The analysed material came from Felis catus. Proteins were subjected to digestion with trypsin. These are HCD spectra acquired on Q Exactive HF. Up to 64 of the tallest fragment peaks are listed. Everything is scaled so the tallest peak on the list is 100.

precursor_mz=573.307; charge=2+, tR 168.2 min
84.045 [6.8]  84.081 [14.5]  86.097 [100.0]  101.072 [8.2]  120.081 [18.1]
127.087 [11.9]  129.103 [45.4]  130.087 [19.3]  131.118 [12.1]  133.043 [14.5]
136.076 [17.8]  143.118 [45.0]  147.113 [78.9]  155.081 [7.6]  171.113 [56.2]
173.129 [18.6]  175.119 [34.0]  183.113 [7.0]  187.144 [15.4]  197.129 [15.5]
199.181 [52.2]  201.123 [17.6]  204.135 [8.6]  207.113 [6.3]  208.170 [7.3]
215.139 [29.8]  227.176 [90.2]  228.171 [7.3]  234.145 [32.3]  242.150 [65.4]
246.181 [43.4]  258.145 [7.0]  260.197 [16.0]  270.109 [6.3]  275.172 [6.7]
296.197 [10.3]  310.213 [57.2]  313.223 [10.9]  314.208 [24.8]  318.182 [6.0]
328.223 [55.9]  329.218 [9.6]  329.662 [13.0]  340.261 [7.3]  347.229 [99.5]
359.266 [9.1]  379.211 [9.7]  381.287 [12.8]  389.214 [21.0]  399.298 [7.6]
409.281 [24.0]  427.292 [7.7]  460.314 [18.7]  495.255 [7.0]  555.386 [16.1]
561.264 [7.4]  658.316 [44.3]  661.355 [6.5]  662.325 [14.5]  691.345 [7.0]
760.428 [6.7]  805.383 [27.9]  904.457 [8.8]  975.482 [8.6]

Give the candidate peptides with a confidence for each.
VAAVFPGDVDR, very strong, 99%

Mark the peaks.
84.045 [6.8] [unassigned]  84.081 [14.5] [unassigned]  86.097 [100.0] [unassigned]  101.072 [8.2] [unassigned]  120.081 [18.1] [imm(F)]
127.087 [11.9] [unassigned]  129.103 [45.4] [unassigned]  130.087 [19.3] [unassigned]  131.118 [12.1] [unassigned]  133.043 [14.5] [unassigned]
136.076 [17.8] [unassigned]  143.118 [45.0] [a2+]  147.113 [78.9] [unassigned]  155.081 [7.6] [unassigned]  171.113 [56.2] [b2+]
173.129 [18.6] [unassigned]  175.119 [34.0] [y1+]  183.113 [7.0] [unassigned]  187.144 [15.4] [unassigned]  197.129 [15.5] [unassigned]
199.181 [52.2] [unassigned]  201.123 [17.6] [unassigned]  204.135 [8.6] [unassigned]  207.113 [6.3] [unassigned]  208.170 [7.3] [unassigned]
215.139 [29.8] [unassigned]  227.176 [90.2] [unassigned]  228.171 [7.3] [unassigned]  234.145 [32.3] [unassigned]  242.150 [65.4] [b3+]
246.181 [43.4] [unassigned]  258.145 [7.0] [unassigned]  260.197 [16.0] [unassigned]  270.109 [6.3] [internal PGD]  275.172 [6.7] [unassigned]
296.197 [10.3] [unassigned]  310.213 [57.2] [unassigned]  313.223 [10.9] [unassigned]  314.208 [24.8] [unassigned]  318.182 [6.0] [internal AVF]
328.223 [55.9] [unassigned]  329.218 [9.6] [unassigned]  329.662 [13.0] [y6++]  340.261 [7.3] [unassigned]  347.229 [99.5] [unassigned]
359.266 [9.1] [unassigned]  379.211 [9.7] [unassigned]  381.287 [12.8] [unassigned]  389.214 [21.0] [y3+]  399.298 [7.6] [unassigned]
409.281 [24.0] [unassigned]  427.292 [7.7] [unassigned]  460.314 [18.7] [unassigned]  495.255 [7.0] [unassigned]  555.386 [16.1] [unassigned]
561.264 [7.4] [y5+]  658.316 [44.3] [y6+]  661.355 [6.5] [unassigned]  662.325 [14.5] [unassigned]  691.345 [7.0] [unassigned]
760.428 [6.7] [unassigned]  805.383 [27.9] [y7+]  904.457 [8.8] [y8+]  975.482 [8.6] [y9+]

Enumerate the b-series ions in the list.
b2 and b3.

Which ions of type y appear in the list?
y1, y3, y5, y6, y7, y8 and y9.

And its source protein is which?
Alpha-1,4 glucan phosphorylase (PYGM, A0ABI8AR59), residues 415 to 425.